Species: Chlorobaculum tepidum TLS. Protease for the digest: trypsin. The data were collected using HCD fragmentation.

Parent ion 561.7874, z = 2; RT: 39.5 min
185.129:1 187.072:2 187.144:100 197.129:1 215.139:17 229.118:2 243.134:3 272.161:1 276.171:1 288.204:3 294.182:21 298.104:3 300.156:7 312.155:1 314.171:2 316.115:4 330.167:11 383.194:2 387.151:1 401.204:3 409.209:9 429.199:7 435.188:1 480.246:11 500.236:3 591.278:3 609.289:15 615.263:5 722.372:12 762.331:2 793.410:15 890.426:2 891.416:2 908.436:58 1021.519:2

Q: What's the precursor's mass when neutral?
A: First m/z − 1.00728, then × 2: 1121.560 Da.

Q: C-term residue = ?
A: That is lysine (K).

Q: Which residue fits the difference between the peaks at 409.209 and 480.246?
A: Gap: 71.037 | Match: alanine (A) | Residue mass: 71.037

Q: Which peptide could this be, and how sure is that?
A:
* TLDAIEADFK, 99%

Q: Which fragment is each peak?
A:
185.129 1 AI internal
187.072 2 DA internal
187.144 100 a2
197.129 1 b2-H2O
215.139 17 b2
229.118 2 LD internal
243.134 3 IE internal
272.161 1 ?
276.171 1 y2-H2O
288.204 3 ?
294.182 21 y2
298.104 3 EAD-H2O internal
300.156 7 LDA internal
312.155 1 b3-H2O
314.171 2 AIE internal
316.115 4 EAD internal
330.167 11 b3
383.194 2 b4-H2O
387.151 1 ?
401.204 3 b4
409.209 9 y3
429.199 7 DAIE internal
435.188 1 ?
480.246 11 y4
500.236 3 ?
591.278 3 y5-H2O
609.289 15 y5
615.263 5 ?
722.372 12 y6
762.331 2 ?
793.410 15 y7
890.426 2 y8-H2O
891.416 2 y8-NH3
908.436 58 y8
1021.519 2 y9

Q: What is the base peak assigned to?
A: m/z 187.144 is assigned as a2, that is, the first 2 residues (TL), charge 1+, minus CO.